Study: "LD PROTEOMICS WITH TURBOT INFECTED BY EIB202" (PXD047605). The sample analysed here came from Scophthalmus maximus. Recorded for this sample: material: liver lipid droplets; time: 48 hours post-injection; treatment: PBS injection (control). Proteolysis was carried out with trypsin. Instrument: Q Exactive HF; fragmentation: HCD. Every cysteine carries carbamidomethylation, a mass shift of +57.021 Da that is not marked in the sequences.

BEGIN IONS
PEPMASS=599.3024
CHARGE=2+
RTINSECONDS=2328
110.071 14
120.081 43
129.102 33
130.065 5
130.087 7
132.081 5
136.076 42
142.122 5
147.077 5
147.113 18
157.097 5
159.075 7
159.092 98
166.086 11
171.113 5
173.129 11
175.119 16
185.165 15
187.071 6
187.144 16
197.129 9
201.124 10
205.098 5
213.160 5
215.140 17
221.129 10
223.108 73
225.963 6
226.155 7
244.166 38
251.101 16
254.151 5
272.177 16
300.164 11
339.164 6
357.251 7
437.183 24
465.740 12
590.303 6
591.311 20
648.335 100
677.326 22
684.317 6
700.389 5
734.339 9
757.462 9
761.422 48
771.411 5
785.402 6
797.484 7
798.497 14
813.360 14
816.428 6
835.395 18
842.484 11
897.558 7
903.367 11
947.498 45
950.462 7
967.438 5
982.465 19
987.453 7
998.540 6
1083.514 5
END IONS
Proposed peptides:
#1 SYWLGPSYPK (99%)
Formula: C59H80N12O15
Precursor mass error: +3.0 ppm
Matched intensity: 56%
Residues the ladder does not order: S1-Y2, P6-Y8
Fragment matches: y1-H2O = 129.102; y1-NH3 = 130.087; Imm-Y = 136.076; y1 = 147.113; Imm-W = 159.092; LG internal = 171.113; a2 = 223.108; y2-H2O = 226.155; y2 = 244.166; b2 = 251.101; b3 = 437.183; y8-NH3++ = 465.740; precursor-H2O++ = 590.303; y5 = 591.311; y6 = 648.335; y7 = 761.422; y8 = 947.498